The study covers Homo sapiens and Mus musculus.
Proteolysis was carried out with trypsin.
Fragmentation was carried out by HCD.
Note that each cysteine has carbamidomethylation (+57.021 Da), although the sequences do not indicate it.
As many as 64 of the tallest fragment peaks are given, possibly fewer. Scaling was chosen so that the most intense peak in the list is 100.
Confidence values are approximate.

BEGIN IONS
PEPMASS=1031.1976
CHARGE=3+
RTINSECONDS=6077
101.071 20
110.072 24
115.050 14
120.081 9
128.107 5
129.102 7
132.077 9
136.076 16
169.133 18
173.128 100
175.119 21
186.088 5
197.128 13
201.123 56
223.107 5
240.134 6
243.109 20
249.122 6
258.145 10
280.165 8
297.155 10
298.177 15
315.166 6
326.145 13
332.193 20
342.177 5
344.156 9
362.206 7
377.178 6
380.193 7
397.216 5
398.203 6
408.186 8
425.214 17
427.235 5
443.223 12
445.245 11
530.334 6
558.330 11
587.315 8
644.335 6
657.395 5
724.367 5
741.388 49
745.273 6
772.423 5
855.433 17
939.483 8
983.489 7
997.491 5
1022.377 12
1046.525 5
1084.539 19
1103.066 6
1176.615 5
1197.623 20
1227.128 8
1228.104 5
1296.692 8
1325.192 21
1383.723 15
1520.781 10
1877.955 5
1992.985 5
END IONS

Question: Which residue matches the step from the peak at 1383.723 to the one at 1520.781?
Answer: The spacing comes out at 137.058. That corresponds to histidine (H), residue mass 137.059.

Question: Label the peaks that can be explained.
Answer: y1 +R 175.119, y3 +SD 377.178, y5 +PL 587.315, y6 +G 644.335, y7 +P 741.388, y8 +N 855.433, y9 +Q 983.489, y10 +T 1084.539, y11 +L 1197.623, y12 +V 1296.692, y13 +S 1383.723, y14 +H 1520.781, y18 1877.955, y18++ 939.483, y19 +D 1992.985, y20++ +V 1046.525, y21++ +L 1103.066, y23++ +TF 1227.128, y25++ +PV 1325.192, b2 +TV 201.123, b3 +G 258.145, b4 +G 315.166, b5 +Q 443.223, y7-NH3 724.367, b3-H2O 240.134, b4-H2O 297.155, b5-H2O 425.214, a2 173.128, int GG 115.050, int PV-CO 169.133, int GQ 186.088, int PV 197.128, int QN 243.109, int TF 249.122, int PVT-H2O 280.165, int PVT 298.177, int TQN-H2O 326.145, int VGGQ 342.177, int TQN 344.156, int TFL 362.206, int PVTF 445.245, int PVTFL 558.330, int PVTFLV 657.395, immonium Q 101.071, immonium H 110.072, immonium F 120.081

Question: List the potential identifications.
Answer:
* TVGGQPVTFLVDTGAQHSVLTQNPGPLSDR, confident

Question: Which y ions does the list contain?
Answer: y1, y3, y5, y6, y7, y8, y9, y10, y11, y12, y13, y14, y18, y19, y20, y21, y23 and y25.

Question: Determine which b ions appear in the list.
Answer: b2, b3, b4 and b5.